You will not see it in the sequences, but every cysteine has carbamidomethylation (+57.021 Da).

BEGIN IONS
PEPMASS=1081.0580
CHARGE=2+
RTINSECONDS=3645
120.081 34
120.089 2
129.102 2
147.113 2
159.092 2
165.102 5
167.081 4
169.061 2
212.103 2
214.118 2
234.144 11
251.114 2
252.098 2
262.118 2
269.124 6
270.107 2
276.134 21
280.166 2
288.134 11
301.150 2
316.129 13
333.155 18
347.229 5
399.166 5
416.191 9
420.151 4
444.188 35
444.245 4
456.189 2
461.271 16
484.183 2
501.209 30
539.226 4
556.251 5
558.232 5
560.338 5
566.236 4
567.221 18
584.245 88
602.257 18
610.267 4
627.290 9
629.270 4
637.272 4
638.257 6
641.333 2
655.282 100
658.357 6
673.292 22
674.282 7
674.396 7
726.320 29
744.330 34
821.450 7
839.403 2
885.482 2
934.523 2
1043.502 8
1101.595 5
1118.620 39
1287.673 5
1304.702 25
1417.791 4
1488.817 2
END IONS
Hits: {"[-17.0265]-QGFQGTAAIWPSLFNVNLSK": "99%"}
Formula: C101H149N25O28 | Calculated monoisotopic mass: 2160.1004 Da | Precursor mass error: +0.5 ppm | Cleavages seen: 15 of 19 | Source protein: Ligand-gated cation channel ZACN (ZACN, Q401N2) | Protein's organism: Homo sapiens | Residues the ladder does not order: Q1-G2, P11-L13, F14-N15
Assignments: 120.081 is Imm-F, 129.102 is y1-H2O, 147.113 is y1, 159.092 is Imm-W, 169.061 is b2, 214.118 is int NV, 234.144 is y2, 262.118 is int FN, 276.134 is int FQ, 288.134 is a3, 301.150 is int GTAA, 316.129 is b3, 333.155 is int GFQ, 347.229 is y3, 416.191 is a4, 444.188 is b4, 444.245 is y4-NH3, 461.271 is y4, 484.183 is b5-NH3, 501.209 is b5, 560.338 is y5, 584.245 is b6-H2O, 602.257 is b6, 655.282 is b7-H2O, 658.357 is int PSLFNV, 673.292 is b7, 726.320 is b8-H2O, 744.330 is b8, 821.450 is y7, 839.403 is b9-H2O, 1043.502 is b10, 1101.595 is y10-NH3, 1118.620 is y10, 1287.673 is y11-NH3, 1304.702 is y11, 1417.791 is y12, 1488.817 is y13

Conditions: Sample organism: Homo sapiens. Fragmentation type: HCD.